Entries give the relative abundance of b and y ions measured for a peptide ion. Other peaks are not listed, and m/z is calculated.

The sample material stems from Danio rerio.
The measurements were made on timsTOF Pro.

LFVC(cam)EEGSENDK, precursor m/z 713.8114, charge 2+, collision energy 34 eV
261.160 75% [b2]
360.228 9% [b3]
376.183 53% [y3]
505.225 66% [y4]
520.259 20% [b4]
592.257 9% [y5]
649.279 39% [y6]
649.301 8% [b5]
778.321 21% [y7]
778.344 83% [b6]
835.365 15% [b7]
907.364 100% [y8]
1067.395 51% [y9]
1166.463 36% [y10]

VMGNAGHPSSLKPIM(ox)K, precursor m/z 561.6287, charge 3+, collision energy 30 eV
204.120 3% [y3²⁺]
231.116 5% [b2]
252.646 3% [y4²⁺]
288.138 4% [b3]
294.148 30% [y2]
316.694 3% [y5²⁺]
334.153 4% [b7²⁺]
373.236 1% [y6²⁺]
402.181 3% [b4]
407.232 6% [y3]
416.752 6% [y7²⁺]
426.195 1% [b9²⁺]
460.268 1% [y8²⁺]
469.711 1% [b10²⁺]
473.218 4% [b5]
504.285 61% [y4]
508.794 14% [y9²⁺]
530.239 4% [b6]
577.324 12% [y10²⁺]
590.301 2% [b12²⁺]
605.834 13% [y11²⁺]
632.380 14% [y5]
638.827 2% [b13²⁺]
641.353 13% [y12²⁺]
667.298 9% [b7]
695.369 6% [b14²⁺]
698.374 11% [y13²⁺]
726.885 100% [y14²⁺]
745.464 6% [y6]
764.351 2% [b8]
768.887 3% [b15²⁺]
792.405 72% [y15²⁺]
832.496 6% [y7]
851.383 1% [b9]
919.528 7% [y8]
938.415 3% [b10]
1016.581 57% [y9]
1153.640 3% [y10]
1179.594 2% [b12]
1210.661 3% [y11]
1281.698 1% [y12]
1395.741 1% [y13]
1452.763 1% [y14]

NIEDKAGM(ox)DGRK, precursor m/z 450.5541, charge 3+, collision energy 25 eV
303.214 18% [y2]
340.163 11% [y6²⁺]
357.177 8% [b3]
360.235 20% [y3]
375.682 29% [y7²⁺]
439.729 48% [y8²⁺]
475.262 82% [y4]
497.243 33% [y9²⁺]
561.764 100% [y10²⁺]
618.306 26% [y11²⁺]
622.298 22% [y5]
679.319 15% [y6]
750.356 23% [y7]
878.451 14% [y8]

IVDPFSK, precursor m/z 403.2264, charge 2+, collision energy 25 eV
213.160 24% [b2]
234.145 22% [y2]
328.187 12% [b3]
381.213 61% [y3]
425.239 7% [b4]
478.266 100% [y4]
593.293 42% [y5]
692.361 26% [y6]

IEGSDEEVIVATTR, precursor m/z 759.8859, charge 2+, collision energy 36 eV
243.134 75% [b2]
276.167 12% [y2]
300.155 56% [b3]
377.214 68% [y3]
387.187 81% [b4]
448.251 76% [y4]
502.214 51% [b5]
547.320 100% [y5]
631.257 69% [b6]
660.404 92% [y6]
759.472 67% [y7]
760.300 53% [b7]
859.368 33% [b8]
888.515 81% [y8]
972.452 51% [b9]
1017.557 12% [y9]
1132.584 56% [y10]
1142.558 50% [b11]
1219.616 12% [y11]
1276.638 65% [y12]
1405.681 43% [y13]

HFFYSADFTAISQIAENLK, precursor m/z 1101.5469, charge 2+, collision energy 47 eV
285.135 100% [b2]
374.240 32% [y3]
432.203 55% [b3]
503.282 40% [y4]
574.320 22% [y5]
595.266 44% [b4]
682.298 38% [b5]
687.404 16% [y6]
753.336 37% [b6]
815.462 20% [y7]
868.362 41% [b7]
902.494 29% [y8]
1015.431 26% [b8]
1015.578 23% [y9]
1086.615 24% [y10]
1116.479 7% [b9]
1187.663 26% [y11]
1300.600 8% [b11]

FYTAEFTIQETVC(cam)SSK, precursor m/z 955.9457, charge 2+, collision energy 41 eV
234.145 20% [y2]
311.139 82% [b2]
321.177 40% [y3]
412.187 100% [b3]
481.208 33% [y4]
483.224 55% [b4]
580.276 30% [y5]
612.266 65% [b5]
681.324 17% [y6]
759.335 7% [b6]
810.366 19% [y7]
860.383 15% [b7]
938.425 38% [y8]
973.467 23% [b8]
1051.509 22% [y9]
1101.525 8% [b9]
1152.557 23% [y10]
1299.625 13% [y11]
1428.667 20% [y12]
1499.705 6% [y13]
1590.714 26% [b13]

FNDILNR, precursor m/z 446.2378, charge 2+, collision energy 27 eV
262.119 34% [b2]
289.162 40% [y2]
377.146 33% [b3]
402.246 99% [y3]
515.330 37% [y4]
630.357 100% [y5]
744.400 45% [y6]

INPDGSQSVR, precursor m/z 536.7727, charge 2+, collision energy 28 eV
228.134 8% [b2]
361.219 34% [y3]
440.214 34% [b4]
489.278 53% [y4]
576.310 15% [y5]
584.267 16% [b6]
633.331 60% [y6]
748.358 100% [y7]
845.411 85% [y8]
959.454 32% [y9]

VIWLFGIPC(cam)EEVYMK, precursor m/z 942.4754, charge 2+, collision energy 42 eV
213.160 46% [b2]
399.239 100% [b3]
441.217 42% [y3]
512.323 9% [b4]
540.285 54% [y4]
659.392 37% [b5]
669.328 26% [y5]
716.413 50% [b6]
798.370 8% [y6]
829.497 26% [b7]
958.401 8% [y7]
1055.454 49% [y8]
1168.538 32% [y9]
1225.559 16% [y10]
1372.628 15% [y11]
1485.712 25% [y12]

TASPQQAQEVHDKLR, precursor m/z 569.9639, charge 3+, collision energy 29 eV
260.124 46% [b3]
266.166 40% [y4²⁺]
288.203 56% [y2]
334.696 22% [y5²⁺]
357.177 57% [b4]
384.230 80% [y6²⁺]
416.298 100% [y3]
512.780 51% [y8²⁺]
531.325 60% [y4]
548.299 30% [y9²⁺]
612.328 45% [y10²⁺]
668.384 57% [y5]
676.357 64% [y11²⁺]
684.331 59% [b7]
724.884 42% [y12²⁺]
767.452 40% [y6]
768.400 86% [y13²⁺]
803.918 47% [y14²⁺]
896.495 31% [y7]
941.432 58% [b9]
1024.553 21% [y8]
1095.591 20% [y9]
1223.649 56% [y10]

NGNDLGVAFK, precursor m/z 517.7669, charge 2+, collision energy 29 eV
286.115 23% [b3]
294.181 33% [y2]
365.218 40% [y3]
401.142 17% [b4]
464.287 28% [y4]
514.226 14% [b5]
521.308 100% [y5]
634.392 39% [y6]
741.353 5% [b8]
749.419 39% [y7]
863.462 22% [y8]
920.484 12% [y9]

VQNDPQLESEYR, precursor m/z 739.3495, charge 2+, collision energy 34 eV
228.134 29% [b2]
338.182 23% [y2]
342.177 50% [b3]
457.204 100% [b4]
467.225 14% [y3]
554.257 54% [y4]
682.315 18% [b6]
683.299 48% [y5]
795.400 14% [b7]
796.384 57% [y6]
924.442 10% [y7]
1021.495 24% [y8]
1136.522 10% [y9]
1140.517 5% [b10]
1250.565 20% [y10]
1303.580 4% [b11]

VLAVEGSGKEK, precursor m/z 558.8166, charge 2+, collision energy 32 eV
213.160 33% [b2]
276.155 34% [y2]
284.197 55% [b3]
383.265 37% [b4]
404.250 30% [y3]
461.272 36% [y4]
512.308 27% [b5]
548.304 24% [y5]
605.325 99% [y6]
734.368 100% [y7]
833.436 8% [y8]
904.473 59% [y9]
970.520 6% [b10]
1017.557 18% [y10]